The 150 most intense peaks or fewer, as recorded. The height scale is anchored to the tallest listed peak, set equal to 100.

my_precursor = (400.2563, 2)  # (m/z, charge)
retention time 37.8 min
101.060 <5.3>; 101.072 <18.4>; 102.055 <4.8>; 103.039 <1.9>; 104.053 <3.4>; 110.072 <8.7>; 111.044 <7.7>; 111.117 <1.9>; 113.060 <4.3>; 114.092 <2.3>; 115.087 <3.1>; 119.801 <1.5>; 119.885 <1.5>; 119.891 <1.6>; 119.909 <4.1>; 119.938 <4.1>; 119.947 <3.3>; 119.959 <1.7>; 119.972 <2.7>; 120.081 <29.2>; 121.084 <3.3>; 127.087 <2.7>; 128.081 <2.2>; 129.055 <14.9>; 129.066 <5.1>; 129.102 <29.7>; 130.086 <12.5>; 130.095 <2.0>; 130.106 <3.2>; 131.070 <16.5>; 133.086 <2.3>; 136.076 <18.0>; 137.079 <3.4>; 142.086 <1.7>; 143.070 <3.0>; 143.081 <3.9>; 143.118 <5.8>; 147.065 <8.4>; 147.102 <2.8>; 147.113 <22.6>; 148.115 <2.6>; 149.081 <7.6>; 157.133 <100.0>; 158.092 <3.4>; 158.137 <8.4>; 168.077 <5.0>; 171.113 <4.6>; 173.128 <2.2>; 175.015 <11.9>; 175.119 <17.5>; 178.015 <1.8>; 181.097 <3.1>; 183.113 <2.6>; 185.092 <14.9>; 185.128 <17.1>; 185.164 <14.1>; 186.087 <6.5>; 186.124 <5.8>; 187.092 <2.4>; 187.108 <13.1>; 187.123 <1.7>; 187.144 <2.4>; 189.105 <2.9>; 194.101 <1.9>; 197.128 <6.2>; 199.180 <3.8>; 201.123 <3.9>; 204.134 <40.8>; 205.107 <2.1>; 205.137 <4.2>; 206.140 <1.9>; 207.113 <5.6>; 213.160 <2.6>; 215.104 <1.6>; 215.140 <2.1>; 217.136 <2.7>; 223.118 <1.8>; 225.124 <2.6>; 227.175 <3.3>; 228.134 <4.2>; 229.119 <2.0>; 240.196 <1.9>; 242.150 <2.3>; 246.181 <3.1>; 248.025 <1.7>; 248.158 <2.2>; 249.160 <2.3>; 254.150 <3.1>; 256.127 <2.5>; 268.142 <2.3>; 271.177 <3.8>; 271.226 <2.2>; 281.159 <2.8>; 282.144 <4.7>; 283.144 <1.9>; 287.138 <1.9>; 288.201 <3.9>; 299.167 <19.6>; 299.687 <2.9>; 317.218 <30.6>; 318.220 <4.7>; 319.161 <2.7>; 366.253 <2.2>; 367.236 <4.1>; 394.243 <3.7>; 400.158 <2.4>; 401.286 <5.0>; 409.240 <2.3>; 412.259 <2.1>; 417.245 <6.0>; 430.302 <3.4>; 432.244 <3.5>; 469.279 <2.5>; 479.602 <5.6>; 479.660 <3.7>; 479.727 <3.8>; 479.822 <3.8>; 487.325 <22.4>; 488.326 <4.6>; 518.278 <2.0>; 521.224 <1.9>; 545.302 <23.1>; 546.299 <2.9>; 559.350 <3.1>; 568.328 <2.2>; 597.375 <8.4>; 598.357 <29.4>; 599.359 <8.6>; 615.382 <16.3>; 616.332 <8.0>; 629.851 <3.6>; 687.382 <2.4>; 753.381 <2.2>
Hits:
1. AIQGILGK, confident
Modifications: none; Mass error: +2.1 ppm; Protein match: 3'-5' RNA nuclease TATDN2 (TATDN2, Q93075); Taxon: Homo sapiens
Assignments: 157.133 a2, 204.134 y2, 317.218 y3, 129.102 y1-H2O, 598.357 y6-NH3, 147.113 y1, 487.325 y5, 101.072 Imm-Q, 185.128 b2, 615.382 y6, 187.108 y2-NH3, 130.086 y1-NH3, 599.359 y6-NH3 isotope, 158.137 a2 isotope, 186.124 y2-H2O, 318.220 y3 isotope, 488.326 y5 isotope, 205.137 y2 isotope, 430.302 y4, 130.106 y1-H2O isotope, 148.115 y1 isotope

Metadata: The sample was taken from Homo sapiens. Proteins were proteolysed with trypsin. Instrument and fragmentation method: Q Exactive, HCD.